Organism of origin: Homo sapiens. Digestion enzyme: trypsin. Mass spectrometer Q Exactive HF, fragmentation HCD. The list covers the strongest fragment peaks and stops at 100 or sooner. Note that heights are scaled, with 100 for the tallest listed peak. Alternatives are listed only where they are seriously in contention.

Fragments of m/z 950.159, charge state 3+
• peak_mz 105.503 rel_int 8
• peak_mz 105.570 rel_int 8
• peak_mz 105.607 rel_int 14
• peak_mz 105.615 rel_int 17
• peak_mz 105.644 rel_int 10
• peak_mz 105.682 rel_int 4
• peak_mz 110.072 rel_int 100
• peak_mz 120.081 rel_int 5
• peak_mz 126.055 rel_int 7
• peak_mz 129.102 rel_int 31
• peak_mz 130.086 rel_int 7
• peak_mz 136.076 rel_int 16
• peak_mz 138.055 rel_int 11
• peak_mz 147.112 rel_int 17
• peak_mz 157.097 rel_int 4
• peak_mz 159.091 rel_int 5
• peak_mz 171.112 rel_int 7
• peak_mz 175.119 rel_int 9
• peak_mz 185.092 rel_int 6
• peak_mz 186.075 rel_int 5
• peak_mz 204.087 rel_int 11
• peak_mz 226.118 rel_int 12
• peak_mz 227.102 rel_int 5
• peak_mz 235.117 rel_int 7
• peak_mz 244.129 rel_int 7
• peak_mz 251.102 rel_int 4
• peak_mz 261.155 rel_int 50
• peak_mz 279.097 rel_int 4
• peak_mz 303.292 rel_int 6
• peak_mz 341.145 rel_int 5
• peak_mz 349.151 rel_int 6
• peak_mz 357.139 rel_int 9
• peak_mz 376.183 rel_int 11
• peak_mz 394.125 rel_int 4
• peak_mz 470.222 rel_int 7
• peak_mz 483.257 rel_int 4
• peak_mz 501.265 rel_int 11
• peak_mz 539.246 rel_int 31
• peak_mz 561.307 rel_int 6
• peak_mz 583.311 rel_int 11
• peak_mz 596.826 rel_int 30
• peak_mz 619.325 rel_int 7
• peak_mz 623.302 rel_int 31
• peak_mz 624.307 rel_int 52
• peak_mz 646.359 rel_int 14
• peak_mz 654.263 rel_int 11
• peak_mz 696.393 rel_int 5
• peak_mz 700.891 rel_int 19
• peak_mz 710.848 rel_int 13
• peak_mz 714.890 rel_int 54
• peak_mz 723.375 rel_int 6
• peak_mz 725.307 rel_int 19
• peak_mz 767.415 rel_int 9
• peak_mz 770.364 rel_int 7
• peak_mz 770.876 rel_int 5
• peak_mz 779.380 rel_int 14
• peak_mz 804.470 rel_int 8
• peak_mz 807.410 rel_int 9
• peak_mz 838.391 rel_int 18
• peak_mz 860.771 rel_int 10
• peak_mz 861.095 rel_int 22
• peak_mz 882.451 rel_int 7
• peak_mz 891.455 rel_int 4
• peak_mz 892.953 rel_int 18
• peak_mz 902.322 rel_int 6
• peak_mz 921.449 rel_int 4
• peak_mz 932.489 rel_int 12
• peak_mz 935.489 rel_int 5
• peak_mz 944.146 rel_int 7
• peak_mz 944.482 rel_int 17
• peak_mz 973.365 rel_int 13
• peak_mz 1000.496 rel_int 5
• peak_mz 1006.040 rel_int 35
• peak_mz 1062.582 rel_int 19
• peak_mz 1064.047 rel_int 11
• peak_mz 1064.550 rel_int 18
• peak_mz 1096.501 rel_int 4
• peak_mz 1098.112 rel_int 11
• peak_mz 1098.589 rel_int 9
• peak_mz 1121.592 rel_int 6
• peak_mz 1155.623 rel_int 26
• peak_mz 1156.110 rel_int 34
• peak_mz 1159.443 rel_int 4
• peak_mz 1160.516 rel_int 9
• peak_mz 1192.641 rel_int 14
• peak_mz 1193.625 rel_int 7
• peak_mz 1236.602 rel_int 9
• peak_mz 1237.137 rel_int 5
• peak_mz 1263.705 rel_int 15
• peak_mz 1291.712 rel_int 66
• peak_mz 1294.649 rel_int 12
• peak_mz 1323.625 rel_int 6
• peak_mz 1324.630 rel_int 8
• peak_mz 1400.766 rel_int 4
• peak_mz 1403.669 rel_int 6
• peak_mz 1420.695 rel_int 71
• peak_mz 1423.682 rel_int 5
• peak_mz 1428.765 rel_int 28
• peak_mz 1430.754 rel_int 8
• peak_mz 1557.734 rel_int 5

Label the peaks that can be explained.
imm(H) (110.072), y1-H2O (129.102), y1-NH3 (130.086), imm(Y) (136.076), y1 (147.112), a2 (157.097), internal-VA (171.112), b2 (185.092), internal-HP (235.117), y2-NH3 (244.129), internal-DY-CO (251.102), y2 (261.155), internal-DY (279.097), internal-PSGD (357.139), y3 (376.183), internal-DYD (394.125), internal-PSGDI (470.222), b5 (483.257), y4 (539.246), b11^2 (561.307), internal-PSGDII (583.311), b12^2 (596.826), b13^2 (646.359), y5 (654.263), y13^2 (710.848), b14^2 (714.890), y6 (725.307), b7 (767.415), y14-H2O^2 (770.364), y14-NH3^2 (770.876), y14^2 (779.380), y7 (838.391), b18^2 (892.953), prec-H2O^3 (944.146), prec-NH3^3 (944.482), b20^2 (1006.040), b21^2 (1062.582), y9 (1064.550), b22^2 (1098.112), b11 (1121.592), b23^2 (1155.623), b12 (1192.641), y11 (1236.602), b24^2 (1237.137), b13 (1291.712), b25^2 (1294.649), y12 (1323.625), y12 isotope (1324.630), a14 (1400.766), y13-NH3 (1403.669), y13 (1420.695), b14 (1428.765), y14 (1557.734)

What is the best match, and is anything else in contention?
SPGQLQRPTGVAVHPSGDIIIADYDNK (almost certain, 98%)

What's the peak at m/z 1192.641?
That peak, m/z 1192.641, is b12: the first 12 residues (SPGQLQRPTGVA), charge 1+.

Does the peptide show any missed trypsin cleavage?
No, none.